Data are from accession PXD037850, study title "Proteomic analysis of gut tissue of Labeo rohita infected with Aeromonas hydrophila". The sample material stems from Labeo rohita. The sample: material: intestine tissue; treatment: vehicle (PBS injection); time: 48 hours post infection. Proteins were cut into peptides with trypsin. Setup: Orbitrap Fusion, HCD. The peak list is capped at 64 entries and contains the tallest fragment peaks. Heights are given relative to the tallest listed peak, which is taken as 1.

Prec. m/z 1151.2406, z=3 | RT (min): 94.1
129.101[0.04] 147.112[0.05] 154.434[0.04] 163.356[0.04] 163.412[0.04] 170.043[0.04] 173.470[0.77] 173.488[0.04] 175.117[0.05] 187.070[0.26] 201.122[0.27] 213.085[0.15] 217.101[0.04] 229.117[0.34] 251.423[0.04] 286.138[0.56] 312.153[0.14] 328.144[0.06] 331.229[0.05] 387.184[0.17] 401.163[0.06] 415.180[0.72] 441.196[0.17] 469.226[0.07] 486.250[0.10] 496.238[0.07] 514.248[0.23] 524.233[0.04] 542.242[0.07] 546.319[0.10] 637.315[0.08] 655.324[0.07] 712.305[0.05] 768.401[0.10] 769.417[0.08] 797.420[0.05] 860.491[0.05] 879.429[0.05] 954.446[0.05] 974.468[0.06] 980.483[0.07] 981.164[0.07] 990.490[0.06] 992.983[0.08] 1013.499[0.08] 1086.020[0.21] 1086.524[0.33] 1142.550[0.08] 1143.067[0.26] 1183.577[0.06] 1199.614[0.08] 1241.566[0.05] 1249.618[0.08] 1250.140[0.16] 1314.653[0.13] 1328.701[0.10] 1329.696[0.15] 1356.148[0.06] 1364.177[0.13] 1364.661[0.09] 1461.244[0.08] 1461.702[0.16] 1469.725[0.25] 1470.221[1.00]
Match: DLGEVPDVETLLGEGAVDANEPNKENSLSQLAK
Certainty: 90%
Modifications: none
Mass error: -0.1 ppm
Matched intensity: 49%
Bond coverage: 14 of 32
Neutral mass: 3450.700 Da
Peak labels: {"y1": 147.112, "y3": 331.229, "y5": 546.319, "y8": 860.491, "y12": 1328.701, "y16^2+": 879.429, "y19^2+": 992.983, "y21^2+": 1086.020, "y22^2+": 1142.550, "y24^2+": 1249.618, "y28^2+": 1469.725, "b2": 229.117, "b3": 286.138, "b4": 415.180, "b5": 514.248, "b9": 954.446, "y1-18": 129.101, "y9-18^2+": 486.250, "b5-18": 496.238, "a2": 201.122, "a4": 387.184, "internal VPD": 312.153, "internal EVPD": 441.196, "internal PDVET": 542.242, "internal PDVETL": 655.324, "y21^2+ isotope": 1086.524, "y12 isotope": 1329.696}